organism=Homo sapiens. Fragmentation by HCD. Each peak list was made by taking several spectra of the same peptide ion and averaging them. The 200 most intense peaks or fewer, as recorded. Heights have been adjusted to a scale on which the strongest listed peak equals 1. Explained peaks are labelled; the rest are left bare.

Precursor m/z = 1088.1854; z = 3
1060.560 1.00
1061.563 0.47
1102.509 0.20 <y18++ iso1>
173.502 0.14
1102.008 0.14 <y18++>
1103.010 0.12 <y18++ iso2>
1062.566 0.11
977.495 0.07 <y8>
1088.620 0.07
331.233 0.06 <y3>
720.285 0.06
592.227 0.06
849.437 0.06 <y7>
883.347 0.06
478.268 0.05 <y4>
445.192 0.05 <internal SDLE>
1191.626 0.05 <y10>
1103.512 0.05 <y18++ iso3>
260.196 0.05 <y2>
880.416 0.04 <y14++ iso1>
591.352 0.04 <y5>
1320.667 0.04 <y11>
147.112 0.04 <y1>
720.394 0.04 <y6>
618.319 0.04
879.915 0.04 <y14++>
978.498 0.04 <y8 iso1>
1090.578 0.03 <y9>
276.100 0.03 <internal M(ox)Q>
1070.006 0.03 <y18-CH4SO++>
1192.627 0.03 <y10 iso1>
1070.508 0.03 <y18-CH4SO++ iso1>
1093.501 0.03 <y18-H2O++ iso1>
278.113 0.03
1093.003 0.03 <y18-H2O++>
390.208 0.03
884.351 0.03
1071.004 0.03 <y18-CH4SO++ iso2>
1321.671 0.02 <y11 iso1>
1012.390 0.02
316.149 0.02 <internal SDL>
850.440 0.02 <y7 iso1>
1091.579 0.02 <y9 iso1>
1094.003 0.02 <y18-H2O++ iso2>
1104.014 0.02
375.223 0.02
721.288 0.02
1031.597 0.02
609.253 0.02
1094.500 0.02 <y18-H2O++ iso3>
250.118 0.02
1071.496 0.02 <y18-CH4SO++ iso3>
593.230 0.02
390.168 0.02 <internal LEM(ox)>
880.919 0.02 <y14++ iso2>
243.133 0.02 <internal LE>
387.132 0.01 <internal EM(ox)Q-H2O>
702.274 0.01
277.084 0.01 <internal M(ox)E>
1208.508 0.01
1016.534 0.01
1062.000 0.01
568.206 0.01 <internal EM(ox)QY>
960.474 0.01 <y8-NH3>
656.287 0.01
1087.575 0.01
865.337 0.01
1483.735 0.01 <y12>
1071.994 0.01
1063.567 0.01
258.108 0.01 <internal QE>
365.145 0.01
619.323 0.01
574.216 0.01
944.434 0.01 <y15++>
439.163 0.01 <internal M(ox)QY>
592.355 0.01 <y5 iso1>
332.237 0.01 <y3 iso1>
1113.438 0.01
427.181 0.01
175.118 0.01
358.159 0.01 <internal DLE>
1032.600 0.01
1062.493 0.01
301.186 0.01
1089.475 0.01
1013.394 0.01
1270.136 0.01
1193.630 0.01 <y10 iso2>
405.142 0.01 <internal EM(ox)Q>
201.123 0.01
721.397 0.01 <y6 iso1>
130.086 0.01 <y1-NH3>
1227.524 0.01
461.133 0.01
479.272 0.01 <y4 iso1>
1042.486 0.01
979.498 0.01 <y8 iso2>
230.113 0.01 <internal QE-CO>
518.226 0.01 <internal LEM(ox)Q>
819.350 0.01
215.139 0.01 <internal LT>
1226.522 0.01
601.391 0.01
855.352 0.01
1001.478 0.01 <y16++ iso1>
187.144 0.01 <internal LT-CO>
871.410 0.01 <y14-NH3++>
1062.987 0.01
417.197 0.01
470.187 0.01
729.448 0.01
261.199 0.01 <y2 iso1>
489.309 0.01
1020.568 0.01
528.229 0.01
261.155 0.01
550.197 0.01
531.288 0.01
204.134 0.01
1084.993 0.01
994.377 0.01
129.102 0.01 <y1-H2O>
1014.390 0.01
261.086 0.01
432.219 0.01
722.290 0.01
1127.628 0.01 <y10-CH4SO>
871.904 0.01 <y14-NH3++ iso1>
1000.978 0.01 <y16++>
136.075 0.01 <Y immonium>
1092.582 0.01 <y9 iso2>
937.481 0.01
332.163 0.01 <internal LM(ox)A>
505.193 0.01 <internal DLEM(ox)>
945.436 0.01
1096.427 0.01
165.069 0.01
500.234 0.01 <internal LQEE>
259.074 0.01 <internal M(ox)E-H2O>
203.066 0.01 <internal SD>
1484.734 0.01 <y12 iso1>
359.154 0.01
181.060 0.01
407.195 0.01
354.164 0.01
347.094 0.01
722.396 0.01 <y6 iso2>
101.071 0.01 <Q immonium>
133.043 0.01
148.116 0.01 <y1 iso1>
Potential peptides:
1. VLDNLTM(ox)EKSDLEM(ox)QYETLQEELM(ox)ALK [99%]
Mods: oxidation on M7, oxidation on M14 and oxidation on M24 | Explained intensity: 42% | Bond coverage: 16 of 26 | Protein: Keratin, type I cytoskeletal 9 (KRT9, P35527) | Residues the ladder does not order: V1-K9, S10-D11, M14-Q15